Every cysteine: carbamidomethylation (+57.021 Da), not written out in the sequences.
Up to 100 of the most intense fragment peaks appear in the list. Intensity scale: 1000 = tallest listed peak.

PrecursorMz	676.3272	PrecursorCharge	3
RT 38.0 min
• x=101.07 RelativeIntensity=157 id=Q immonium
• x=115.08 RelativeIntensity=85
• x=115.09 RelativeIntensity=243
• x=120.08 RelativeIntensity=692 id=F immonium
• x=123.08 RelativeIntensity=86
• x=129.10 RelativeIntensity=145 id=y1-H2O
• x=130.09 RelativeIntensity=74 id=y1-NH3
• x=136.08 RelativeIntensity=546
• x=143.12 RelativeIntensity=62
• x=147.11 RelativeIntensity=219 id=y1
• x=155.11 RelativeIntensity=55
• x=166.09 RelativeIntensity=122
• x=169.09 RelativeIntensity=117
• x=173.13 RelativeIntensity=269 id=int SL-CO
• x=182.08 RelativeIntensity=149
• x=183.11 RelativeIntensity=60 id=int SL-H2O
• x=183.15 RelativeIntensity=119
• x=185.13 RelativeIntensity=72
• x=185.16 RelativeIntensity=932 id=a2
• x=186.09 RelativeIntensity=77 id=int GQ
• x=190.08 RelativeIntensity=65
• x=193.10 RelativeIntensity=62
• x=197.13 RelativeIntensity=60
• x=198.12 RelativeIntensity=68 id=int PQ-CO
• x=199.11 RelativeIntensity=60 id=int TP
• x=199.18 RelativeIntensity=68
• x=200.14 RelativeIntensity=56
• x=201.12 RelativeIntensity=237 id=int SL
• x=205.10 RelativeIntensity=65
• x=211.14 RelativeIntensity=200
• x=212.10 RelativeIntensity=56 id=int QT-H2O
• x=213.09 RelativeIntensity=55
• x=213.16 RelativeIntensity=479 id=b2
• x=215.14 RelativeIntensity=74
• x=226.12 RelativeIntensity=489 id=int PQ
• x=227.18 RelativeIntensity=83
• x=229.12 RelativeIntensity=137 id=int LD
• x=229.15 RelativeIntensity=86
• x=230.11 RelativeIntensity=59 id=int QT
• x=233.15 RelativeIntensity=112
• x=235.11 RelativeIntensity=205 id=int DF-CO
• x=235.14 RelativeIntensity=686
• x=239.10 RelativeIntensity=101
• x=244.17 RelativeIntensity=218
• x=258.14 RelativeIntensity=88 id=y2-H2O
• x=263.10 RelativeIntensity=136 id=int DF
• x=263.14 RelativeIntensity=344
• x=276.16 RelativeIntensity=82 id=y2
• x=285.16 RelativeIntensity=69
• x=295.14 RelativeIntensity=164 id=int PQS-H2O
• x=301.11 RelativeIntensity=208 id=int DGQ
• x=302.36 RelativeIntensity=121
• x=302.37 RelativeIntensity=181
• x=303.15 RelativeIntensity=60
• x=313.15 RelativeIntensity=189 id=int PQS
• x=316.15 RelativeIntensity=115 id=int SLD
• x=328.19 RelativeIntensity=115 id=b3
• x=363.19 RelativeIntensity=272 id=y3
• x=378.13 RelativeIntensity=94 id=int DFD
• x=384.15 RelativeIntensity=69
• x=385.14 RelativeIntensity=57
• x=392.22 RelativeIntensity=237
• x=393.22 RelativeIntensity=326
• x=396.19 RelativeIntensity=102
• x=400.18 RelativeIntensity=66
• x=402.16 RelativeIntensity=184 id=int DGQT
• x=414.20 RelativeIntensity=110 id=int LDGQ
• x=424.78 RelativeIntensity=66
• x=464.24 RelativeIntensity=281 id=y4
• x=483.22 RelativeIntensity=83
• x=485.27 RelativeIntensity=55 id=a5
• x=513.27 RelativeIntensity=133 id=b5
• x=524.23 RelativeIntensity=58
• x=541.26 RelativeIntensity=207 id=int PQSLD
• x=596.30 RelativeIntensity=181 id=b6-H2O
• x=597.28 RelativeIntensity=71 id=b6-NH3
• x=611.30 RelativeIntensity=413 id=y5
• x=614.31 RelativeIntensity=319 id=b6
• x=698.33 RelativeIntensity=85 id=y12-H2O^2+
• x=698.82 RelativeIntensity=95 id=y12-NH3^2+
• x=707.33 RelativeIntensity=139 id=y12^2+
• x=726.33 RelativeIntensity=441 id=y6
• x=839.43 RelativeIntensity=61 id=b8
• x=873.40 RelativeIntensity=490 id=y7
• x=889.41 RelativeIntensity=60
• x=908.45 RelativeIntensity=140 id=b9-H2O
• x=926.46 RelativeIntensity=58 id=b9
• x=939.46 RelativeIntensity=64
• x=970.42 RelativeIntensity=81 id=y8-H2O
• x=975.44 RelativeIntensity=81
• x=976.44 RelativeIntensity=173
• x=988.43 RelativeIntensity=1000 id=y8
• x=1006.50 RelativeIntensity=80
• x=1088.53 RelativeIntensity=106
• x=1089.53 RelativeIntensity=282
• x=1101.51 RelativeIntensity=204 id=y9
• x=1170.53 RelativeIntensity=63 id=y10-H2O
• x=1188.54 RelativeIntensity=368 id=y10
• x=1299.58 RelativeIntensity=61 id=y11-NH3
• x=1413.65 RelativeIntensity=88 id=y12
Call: VLDGQTPQSLDFDFTSEK
Probability: 0.99
Chemical formula: C89H135N21O33
Calculated monoisotopic mass: 2025.9531 Da
Precursor error: +3.3 ppm
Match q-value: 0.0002
Protein match: Membrane protein insertase YidC (yidC, Q5ZR81)
Protein positions: 131-148
Peptide ends: one end was not made by the enzyme
Residues the ladder does not order: V1-L2, G4-Q5, P7-Q8

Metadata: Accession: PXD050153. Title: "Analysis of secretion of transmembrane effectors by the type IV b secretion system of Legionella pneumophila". Source organism: Legionella pneumophila. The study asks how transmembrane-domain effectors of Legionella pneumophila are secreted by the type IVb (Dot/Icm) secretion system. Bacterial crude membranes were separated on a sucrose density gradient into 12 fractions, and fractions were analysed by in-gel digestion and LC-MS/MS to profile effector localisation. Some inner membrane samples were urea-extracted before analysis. Digestion protease: trypsin. MS2 spectra: HCD, acquired on Q Exactive.